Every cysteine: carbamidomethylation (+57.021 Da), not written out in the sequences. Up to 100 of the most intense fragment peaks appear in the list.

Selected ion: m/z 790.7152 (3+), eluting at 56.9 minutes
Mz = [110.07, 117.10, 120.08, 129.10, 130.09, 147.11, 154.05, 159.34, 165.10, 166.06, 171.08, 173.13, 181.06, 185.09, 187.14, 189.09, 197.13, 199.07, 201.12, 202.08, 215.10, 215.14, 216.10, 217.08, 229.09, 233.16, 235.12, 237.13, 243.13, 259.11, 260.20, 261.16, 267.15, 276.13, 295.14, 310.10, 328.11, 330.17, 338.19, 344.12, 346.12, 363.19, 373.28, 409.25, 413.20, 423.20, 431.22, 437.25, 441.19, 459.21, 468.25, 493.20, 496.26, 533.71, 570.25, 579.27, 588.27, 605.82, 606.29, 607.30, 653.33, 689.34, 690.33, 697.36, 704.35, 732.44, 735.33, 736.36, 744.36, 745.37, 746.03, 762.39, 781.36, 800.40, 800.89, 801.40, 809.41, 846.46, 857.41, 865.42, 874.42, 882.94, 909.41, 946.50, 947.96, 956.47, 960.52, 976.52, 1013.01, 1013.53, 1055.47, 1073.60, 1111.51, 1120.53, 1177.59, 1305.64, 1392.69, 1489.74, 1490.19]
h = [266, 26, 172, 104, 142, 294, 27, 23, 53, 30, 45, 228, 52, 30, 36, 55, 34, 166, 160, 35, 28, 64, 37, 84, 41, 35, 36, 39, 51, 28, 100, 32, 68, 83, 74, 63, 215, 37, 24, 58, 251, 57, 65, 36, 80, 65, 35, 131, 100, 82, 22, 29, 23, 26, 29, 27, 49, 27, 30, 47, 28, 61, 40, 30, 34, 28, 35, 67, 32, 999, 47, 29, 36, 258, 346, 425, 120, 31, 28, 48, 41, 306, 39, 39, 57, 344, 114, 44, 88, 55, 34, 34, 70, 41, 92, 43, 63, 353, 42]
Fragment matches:
147.11 → y1
363.19 → y3
607.30 → y5
704.35 → y6
801.40 → y7
1177.59 → y10
1305.64 → y11
653.33 → y11(2+)
1392.69 → y12
1489.74 → y13
745.37 → y13(2+)
809.41 → y14(2+)
882.94 → y15(2+)
956.47 → y16(2+)
1013.01 → y17(2+)
217.08 → b2
346.12 → b3
459.21 → b4
129.10 → y1-18
130.09 → y1-17
736.36 → y13-18(2+)
800.40 → y14-18(2+)
800.89 → y14-17(2+)
874.42 → y15-17(2+)
947.96 → y16-17(2+)
199.07 → b2-18
328.11 → b3-18
441.19 → b4-18
588.27 → b5-18
735.33 → b6-18
189.09 → a2
431.22 → a4
185.09 → int. PS
215.14 → int. EI-28
216.10 → int. SQ
233.16 → int. IF-28
243.13 → int. EI
261.16 → int. IF
267.15 → int. FF-28
276.13 → int. FQ
295.14 → int. FF
330.17 → int. SEI
423.20 → int. FFQ
689.34 → int. PSQGYR
120.08 → immonium F
Hits:
  ESEIFFQPSQGYRPPPFSEK: 0.99
Error: -3.8 ppm | Explained intensity: 69% | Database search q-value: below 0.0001 | Source protein: DmX-like protein 2 (Dmxl2, Q8BPN8) | Position in protein: 873-892 | Observed mass: 2369.124 Da

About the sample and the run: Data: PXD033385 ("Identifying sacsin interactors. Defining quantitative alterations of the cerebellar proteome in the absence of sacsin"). Organisms in this study: Homo sapiens and Mus musculus. The digesting enzyme was trypsin. For these spectra the fragmentation method was HCD.